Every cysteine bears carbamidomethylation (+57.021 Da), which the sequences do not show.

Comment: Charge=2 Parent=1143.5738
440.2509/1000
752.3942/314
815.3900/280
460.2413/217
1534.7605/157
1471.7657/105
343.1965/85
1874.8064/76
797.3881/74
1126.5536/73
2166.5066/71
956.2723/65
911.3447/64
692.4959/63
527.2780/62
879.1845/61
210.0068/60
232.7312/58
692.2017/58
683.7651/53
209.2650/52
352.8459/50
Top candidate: KEGEAGAATPPQSPAAAPQSPPVQ - 60%
Precursor neutral mass: 2285.133 Da
Labelled peaks: 343.1965 y3 | 440.2509 y4 | 527.2780 y5 | 752.3942 y7 | 1471.7657 y15 | 815.3900 b9 | 1534.7605 b17 | 797.3881 b9-H2O

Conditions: The sample originates from Nematostella vectensis. Proteins were digested with trypsin. Spectra from Q Exactive. Fragment peaks have been charge-reduced to 1+ wherever their charge could be determined.